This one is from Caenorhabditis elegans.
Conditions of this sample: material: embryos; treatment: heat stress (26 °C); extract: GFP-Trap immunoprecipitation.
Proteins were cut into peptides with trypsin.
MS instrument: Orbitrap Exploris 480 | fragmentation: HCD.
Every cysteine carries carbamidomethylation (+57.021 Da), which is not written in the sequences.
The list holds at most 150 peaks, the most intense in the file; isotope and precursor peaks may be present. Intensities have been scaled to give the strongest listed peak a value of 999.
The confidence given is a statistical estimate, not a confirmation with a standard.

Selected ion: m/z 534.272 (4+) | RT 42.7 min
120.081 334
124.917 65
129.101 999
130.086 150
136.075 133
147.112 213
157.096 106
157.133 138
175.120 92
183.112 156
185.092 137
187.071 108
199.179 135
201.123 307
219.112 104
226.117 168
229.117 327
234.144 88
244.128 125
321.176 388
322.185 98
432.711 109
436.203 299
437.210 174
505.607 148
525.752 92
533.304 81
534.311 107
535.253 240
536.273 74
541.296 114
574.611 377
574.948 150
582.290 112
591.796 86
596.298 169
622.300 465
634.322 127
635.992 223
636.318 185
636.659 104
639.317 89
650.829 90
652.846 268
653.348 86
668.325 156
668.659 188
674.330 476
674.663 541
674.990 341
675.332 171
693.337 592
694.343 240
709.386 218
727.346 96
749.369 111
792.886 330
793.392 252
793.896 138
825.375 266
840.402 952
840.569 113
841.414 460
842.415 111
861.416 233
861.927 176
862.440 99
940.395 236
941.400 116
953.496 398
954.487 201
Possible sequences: {"LDALHSTEADKLFASVDSSK": "confident, 99%"}
Monoisotopic mass: 2133.0590 Da; Intensity explained: 62%; Protein match: Protein CLASP-2 (cls-2, P32744); Protein positions: 234-253
Peak labels:
y1 147.112
y2 234.144
y3 321.176
y4 436.203
y6 622.300
y7 693.337
y8 840.402
y9 953.496
y10(2+) 541.296
y12(2+) 634.322
y14(2+) 749.369
y15(2+) 792.886
y16(2+) 861.416
y16(3+) 574.611
y18(3+) 635.992
y19(3+) 674.330
b2 229.117
y1-H2O 129.101
y1-NH3 130.086
b11-H2O(2+) 582.290
b12-NH3(2+) 639.317
a2 201.123
internal DA 187.071
internal FA 219.112
internal DK 244.128
internal ALH 322.185
internal DALH 437.210
F immonium 120.081
y16(3+) iso1 574.948
y19(3+) iso1 674.663
y7 iso1 694.343
y15(2+) iso1 793.392
y15(2+) iso2 793.896